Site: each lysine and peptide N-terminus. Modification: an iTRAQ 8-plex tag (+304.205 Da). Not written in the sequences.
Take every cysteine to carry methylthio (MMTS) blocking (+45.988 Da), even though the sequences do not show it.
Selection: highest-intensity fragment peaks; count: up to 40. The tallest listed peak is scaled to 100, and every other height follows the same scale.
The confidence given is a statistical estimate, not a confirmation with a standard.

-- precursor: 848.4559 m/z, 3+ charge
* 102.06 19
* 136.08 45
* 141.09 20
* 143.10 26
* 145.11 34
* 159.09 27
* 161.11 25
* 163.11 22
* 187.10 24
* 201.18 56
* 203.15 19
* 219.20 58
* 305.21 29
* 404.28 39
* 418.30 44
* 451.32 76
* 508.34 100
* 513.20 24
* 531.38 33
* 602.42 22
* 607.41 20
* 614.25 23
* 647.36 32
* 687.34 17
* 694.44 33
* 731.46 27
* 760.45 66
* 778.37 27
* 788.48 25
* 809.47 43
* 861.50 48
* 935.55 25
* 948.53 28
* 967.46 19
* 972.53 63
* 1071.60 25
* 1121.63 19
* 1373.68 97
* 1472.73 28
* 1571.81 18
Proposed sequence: VNEITSGN(-nh3)GVDVVYDSVGK
Certainty: leaning, 70%
Observed mass: 2542.346 Da
Marked peaks:
* 102.06 19 [?]
* 136.08 45 [?]
* 141.09 20 [?]
* 143.10 26 [?]
* 145.11 34 [?]
* 159.09 27 [?]
* 161.11 25 [?]
* 163.11 22 [?]
* 187.10 24 [?]
* 201.18 56 [?]
* 203.15 19 [?]
* 219.20 58 [?]
* 305.21 29 [tag ion]
* 404.28 39 [b1]
* 418.30 44 [?]
* 451.32 76 [y1]
* 508.34 100 [y2]
* 513.20 24 [?]
* 531.38 33 [?]
* 602.42 22 [?]
* 607.41 20 [y3]
* 614.25 23 [?]
* 647.36 32 [b3]
* 687.34 17 [?]
* 694.44 33 [y4]
* 731.46 27 [?]
* 760.45 66 [b4]
* 778.37 27 [?]
* 788.48 25 [?]
* 809.47 43 [y5]
* 861.50 48 [b5]
* 935.55 25 [?]
* 948.53 28 [b6]
* 967.46 19 [?]
* 972.53 63 [y6]
* 1071.60 25 [y7]
* 1121.63 19 [?]
* 1373.68 97 [b11]
* 1472.73 28 [?]
* 1571.81 18 [b13]

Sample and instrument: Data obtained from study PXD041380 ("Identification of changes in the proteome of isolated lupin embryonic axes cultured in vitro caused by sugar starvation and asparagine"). The study's record names Lupinus albus and Lupinus mutabilis. Recorded for this sample: material: embryonic axes; time: 96 h in vitro culture; medium: Heller medium. Protease used: trypsin. Instrument: Q Exactive.